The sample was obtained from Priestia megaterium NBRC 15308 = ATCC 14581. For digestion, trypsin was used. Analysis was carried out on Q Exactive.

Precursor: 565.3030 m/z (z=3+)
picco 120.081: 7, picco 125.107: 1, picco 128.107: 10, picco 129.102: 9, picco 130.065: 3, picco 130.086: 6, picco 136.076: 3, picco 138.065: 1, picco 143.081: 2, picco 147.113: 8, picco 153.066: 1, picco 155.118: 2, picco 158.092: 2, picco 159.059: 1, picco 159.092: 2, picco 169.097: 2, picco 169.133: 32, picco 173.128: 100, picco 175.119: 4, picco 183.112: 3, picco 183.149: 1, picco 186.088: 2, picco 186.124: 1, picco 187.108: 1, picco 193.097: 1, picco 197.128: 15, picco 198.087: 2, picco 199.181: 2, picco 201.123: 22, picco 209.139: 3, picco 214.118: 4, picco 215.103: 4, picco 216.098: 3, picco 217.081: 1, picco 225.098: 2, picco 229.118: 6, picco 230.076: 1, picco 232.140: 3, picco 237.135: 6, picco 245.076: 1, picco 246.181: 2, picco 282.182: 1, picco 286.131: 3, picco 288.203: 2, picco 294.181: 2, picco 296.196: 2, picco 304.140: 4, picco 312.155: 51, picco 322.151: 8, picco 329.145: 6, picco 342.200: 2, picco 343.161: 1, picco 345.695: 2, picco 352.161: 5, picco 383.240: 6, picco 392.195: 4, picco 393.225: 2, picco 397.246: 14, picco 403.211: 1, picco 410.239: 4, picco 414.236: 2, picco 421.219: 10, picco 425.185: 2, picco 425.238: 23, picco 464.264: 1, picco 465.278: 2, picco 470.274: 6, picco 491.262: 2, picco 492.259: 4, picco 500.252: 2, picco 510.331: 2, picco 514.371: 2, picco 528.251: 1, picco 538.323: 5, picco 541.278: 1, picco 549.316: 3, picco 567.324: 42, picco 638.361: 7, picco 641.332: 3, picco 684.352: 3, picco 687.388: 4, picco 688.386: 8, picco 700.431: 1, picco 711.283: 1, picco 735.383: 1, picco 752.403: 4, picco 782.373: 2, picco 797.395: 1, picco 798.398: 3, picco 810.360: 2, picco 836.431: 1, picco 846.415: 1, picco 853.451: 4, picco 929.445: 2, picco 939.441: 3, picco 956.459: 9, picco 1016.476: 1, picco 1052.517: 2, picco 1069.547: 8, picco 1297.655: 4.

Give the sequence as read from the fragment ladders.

The precursor m/z of 565.3030 at charge 3+ translates to a neutral mass of 1692.887 Da.

y series, reading in from the C-terminus, initial value water plus a proton (19.018):
y1 147.113: +128.095 = K
y2 246.181: +99.068 = V
y3 383.240: +137.059 = H
y4 470.274: +87.034 = S
y5 567.324: +97.050 = P
y6 638.361: +71.037 = A
y7 752.403: +114.042 = N
y8 853.451: +101.048 = T
y9 956.459: +103.008 = C
y10 1069.547: +113.088 = L/I
y12 1297.655: +228.108 = a gap (could be D + L/I, or E + V, or M + P, in either order)
Beyond the last y ion, up to the whole peptide (MH+): 396.24 = a gap that this step does not resolve

The b ions, taken from the N-terminus, build up from a proton (1.007):
b2 201.123: +200.116 = a gap (could be L/I + S, or T + V, in either order)
b4 397.246: +196.123 = a gap (could be P + V, in either order)

These singly charged ions give only part of the sequence: [gap 200.116][gap 196.123][gap 228.108]LCTNAPSHVK. Each L may be isoleucine.

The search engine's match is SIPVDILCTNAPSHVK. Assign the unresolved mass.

200.116: SI, 200.116 by calculation
196.123: PV, 196.121 by calculation
228.108: DI, 228.111 by calculation
The peptide's calculated mass is 1692.887 Da.

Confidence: 99%
Matched peaks: 129.102 (y1-H2O), 130.086 (y1-NH3), 147.113 (y1), 158.092 (NA-CO internal), 169.097 (AP internal), 169.133 (PV-CO internal), 173.128 (a2), 183.112 (b2-H2O), 186.088 (NA internal), 187.108 (VD-CO internal), 197.128 (PV internal), 198.087 (TN-H2O internal), 201.123 (b2), 209.139 (HV-CO internal), 215.103 (VD internal), 216.098 (TN internal), 225.098 (SH internal), 229.118 (DI internal), 237.135 (HV internal), 246.181 (y2), 304.140 (PSH-H2O internal), 312.155 (PVD internal), 322.151 (PSH internal), 342.200 (DIL internal), 383.240 (y3), 397.246 (b4), 421.219 (PSHV internal), 425.238 (IPVD internal), 470.274 (y4), 538.323 (PVDIL internal), 549.316 (y5-H2O), 567.324 (y5), 638.361 (y6), 641.332 (PVDILC internal), 735.383 (y7-NH3), 752.403 (y7), 836.431 (y8-NH3), 853.451 (y8), 939.441 (y9-NH3), 956.459 (y9), 1052.517 (y10-NH3), 1069.547 (y10), 1297.655 (y12)